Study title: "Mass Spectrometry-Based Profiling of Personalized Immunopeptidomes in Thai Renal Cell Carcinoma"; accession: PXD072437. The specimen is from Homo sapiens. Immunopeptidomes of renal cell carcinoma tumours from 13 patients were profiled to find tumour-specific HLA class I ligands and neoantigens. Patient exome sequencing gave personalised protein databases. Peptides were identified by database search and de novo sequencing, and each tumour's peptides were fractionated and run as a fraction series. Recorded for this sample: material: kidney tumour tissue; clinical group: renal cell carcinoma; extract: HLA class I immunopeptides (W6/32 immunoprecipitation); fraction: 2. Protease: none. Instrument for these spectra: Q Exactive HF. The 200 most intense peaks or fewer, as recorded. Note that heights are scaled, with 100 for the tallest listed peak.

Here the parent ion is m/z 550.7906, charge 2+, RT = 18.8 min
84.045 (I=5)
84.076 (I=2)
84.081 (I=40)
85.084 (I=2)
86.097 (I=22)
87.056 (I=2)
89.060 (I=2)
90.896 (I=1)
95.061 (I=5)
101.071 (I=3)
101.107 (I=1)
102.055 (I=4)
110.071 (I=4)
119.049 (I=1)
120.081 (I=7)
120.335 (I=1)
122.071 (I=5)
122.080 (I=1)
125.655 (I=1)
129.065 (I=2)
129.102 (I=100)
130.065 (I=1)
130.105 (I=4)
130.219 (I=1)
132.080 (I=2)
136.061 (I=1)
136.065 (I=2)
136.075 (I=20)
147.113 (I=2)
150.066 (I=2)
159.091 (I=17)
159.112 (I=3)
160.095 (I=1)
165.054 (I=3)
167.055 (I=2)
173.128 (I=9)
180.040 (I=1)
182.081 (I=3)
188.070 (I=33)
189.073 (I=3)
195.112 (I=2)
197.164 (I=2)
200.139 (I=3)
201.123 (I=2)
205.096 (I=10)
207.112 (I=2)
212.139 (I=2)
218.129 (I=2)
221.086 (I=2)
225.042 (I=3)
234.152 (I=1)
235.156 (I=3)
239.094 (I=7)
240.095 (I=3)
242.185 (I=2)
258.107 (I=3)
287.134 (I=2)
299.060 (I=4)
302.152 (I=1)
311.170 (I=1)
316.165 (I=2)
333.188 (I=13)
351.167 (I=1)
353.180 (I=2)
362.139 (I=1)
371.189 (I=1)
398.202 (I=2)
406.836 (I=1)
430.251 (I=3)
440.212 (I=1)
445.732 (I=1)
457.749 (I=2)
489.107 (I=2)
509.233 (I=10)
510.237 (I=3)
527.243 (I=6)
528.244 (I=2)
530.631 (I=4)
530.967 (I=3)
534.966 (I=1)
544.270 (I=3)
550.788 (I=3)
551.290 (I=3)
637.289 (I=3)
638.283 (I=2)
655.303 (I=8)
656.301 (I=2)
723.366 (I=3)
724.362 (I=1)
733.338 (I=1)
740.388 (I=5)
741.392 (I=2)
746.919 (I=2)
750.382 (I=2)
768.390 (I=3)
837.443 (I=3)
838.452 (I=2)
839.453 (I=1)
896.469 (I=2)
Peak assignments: a1 (84.045), imm(K-NH3) (84.081), imm(K-NH3) 13C (85.084), imm(L/I) (86.097), imm(Q) (101.071), imm(K) (101.107), imm(E) (102.055), imm(W) (159.091), imm(W) 13C (160.095), y1 (205.096), y2-NH3 (316.165), y2 (333.188), internal-EQI-H2O (353.180), internal-EQI (371.189), b4 (398.202), b5-H2O (509.233), b5-H2O 13C (510.237), b5 (527.243), b5 13C (528.244), precursor++ (550.788), precursor++ 13C (551.290), b6-H2O (637.289), b6-NH3 (638.283), b6 (655.303), b6 13C (656.301), a7 (740.388), a7 13C (741.392), b7-H2O (750.382), b7 (768.390), b8 (896.469)
ID: [-17.0265]-QSAKEQIKW
Confidence: near certain, 99%
Alternative assignments: none
Modified residues: cyclisation to pyroglutamate on the N-terminus
Formula: C50H77N13O15
Matched intensity: 37%
Neutral mass: 1099.567 Da
Order not shown by the fragments: Q1-K4